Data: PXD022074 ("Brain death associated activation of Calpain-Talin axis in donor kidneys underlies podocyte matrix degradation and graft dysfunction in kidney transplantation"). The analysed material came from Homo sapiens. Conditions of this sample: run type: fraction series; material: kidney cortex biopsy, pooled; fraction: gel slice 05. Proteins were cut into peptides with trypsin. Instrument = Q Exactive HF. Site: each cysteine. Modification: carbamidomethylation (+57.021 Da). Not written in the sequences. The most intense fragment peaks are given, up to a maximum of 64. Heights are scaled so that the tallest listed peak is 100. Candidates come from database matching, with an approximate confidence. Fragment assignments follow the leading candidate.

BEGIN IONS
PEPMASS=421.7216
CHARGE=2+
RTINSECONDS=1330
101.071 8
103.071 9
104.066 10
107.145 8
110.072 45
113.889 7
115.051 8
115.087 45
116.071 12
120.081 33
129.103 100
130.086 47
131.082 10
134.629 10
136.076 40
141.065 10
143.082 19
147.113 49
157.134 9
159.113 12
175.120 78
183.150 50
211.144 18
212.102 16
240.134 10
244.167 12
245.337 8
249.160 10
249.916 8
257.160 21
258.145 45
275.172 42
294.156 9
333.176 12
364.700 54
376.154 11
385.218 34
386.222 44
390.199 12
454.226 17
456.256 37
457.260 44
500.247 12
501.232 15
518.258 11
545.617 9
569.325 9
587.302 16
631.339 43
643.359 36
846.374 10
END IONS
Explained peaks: y1 +K 147.113; y2 +Q 275.172; y3 +D 390.199; y4 +Q 518.258; y5 +L 631.339; y6^2+ +P 364.700; b2 +GG 115.051; b3 +P 212.102; y1-H2O 129.103; y1-NH3 130.086; y2-H2O 257.160; y2-NH3 258.145; y4-H2O 500.247; y4-NH3 501.232; int. PLQD 454.226; imm(Q) 101.071
Sequence: GGPLQDQK
Confidence: confident
Not ruled out: none
Precursor error: -0.9 ppm; Source protein: Rho guanine nucleotide exchange factor 28 (ARHGEF28, Q8N1W1); Measured neutral mass: 841.429 Da